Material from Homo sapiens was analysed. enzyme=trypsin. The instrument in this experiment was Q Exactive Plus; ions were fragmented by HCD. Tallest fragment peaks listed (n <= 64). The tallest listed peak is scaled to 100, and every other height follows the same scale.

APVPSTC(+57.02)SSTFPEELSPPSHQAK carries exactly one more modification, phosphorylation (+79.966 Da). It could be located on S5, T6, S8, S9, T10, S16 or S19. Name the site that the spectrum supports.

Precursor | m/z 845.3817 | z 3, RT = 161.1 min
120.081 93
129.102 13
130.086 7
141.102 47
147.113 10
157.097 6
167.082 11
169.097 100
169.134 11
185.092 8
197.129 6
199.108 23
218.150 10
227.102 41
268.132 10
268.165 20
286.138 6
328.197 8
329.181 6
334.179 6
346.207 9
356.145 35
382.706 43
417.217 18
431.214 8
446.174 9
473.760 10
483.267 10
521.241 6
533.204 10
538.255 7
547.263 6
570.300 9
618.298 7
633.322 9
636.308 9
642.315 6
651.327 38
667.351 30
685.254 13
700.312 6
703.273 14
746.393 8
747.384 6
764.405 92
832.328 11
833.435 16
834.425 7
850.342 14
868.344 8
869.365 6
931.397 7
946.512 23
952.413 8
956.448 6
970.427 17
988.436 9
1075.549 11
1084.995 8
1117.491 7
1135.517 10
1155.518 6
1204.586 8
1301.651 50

The site turns out to be S16: APVPSTC(+57.02)SSTFPEELS(+79.97)PPSHQAK. The evidence from y7++ at 382.706, y6 at 667.351 and y7 at 764.405 fits S16 and not S19. Ion evidence (y8 at 931.397, b10 at 988.436 and b11 at 1135.517) fits S16, not T10. Take y8 at 931.397, b10 at 988.436 and b11 at 1135.517: this evidence fits S16 and not S9.

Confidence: very high
Fragment assignments: 169.097 = b2, 120.081 = immonium F, 764.405 = y7, 1301.651 = y12-H3PO4, 141.102 = a2, 382.706 = y7++, 227.102 = PE internal, 651.327 = y12-H3PO4++, 356.145 = PEE internal, 667.351 = y6, 946.512 = y9-H3PO4, 199.108 = PE-CO internal, 268.165 = b3, 417.217 = y8-H3PO4++, 970.427 = b10-H2O, 129.102 = y1-H2O, 169.134 = PV-CO internal, 167.082 = PS-H2O internal, 1075.549 = y10-H3PO4, 483.267 = y4, 218.150 = y2, 473.760 = y9-H3PO4++, 1135.517 = b11, 533.204 = PSTC(+57.02)S internal, 147.113 = y1, 346.207 = y3, 570.300 = y5, 988.436 = b10, 746.393 = y7-H2O, 1204.586 = y11-H3PO4, 1084.995 = y20-H3PO4++, 328.197 = y3-H2O, 185.092 = PS internal, 130.086 = y1-NH3, 931.397 = y8, 1117.491 = b11-H2O, 618.298 = PPSHQA internal, 329.181 = y3-NH3, 700.312 = y12++, 286.138 = PST internal, 157.097 = PS-CO internal, 1155.518 = y10-H2O, 547.263 = PPSHQ internal, 747.384 = y7-NH3, 197.129 = PV internal, 334.179 = y6++